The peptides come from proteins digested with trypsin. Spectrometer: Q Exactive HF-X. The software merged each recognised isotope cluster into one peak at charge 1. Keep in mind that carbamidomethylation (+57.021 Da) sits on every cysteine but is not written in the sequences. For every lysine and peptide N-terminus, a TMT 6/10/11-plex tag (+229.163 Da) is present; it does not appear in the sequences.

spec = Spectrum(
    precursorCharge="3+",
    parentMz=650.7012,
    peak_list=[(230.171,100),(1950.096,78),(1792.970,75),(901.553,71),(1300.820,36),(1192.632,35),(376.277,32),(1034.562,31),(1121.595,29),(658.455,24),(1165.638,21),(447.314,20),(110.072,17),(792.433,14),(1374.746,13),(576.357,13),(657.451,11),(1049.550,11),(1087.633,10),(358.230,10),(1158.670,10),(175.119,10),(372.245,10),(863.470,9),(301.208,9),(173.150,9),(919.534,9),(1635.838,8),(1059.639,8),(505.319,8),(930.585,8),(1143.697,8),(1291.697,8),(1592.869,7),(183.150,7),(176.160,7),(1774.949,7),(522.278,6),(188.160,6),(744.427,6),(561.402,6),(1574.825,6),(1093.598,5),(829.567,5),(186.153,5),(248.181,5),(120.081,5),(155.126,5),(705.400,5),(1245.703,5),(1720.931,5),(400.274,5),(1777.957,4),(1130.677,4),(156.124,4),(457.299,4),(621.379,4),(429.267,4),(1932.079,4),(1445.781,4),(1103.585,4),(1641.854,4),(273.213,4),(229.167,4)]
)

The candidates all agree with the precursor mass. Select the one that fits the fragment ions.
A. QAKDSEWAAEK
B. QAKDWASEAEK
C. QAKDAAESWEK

B, that is, QAKDWASEAEK. Ion types: b and y; matched: 11 for A, 17 for B and 9 for C.

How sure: 99%
Peaks accounted for: 230.171 whole tag | 358.230 b1 | 376.277 y1 | 429.267 b2 | 505.319 y2 | 576.357 y3 | 705.400 y4 | 792.433 y5 | 863.470 y6 | 901.553 b4 | 1049.550 y7 | 1059.639 a5 | 1087.633 b5 | 1130.677 a6 | 1158.670 b6 | 1245.703 b7 | 1374.746 b8 | 1445.781 b9 | 1574.825 b10 | 1592.869 y10 | 1950.096 parent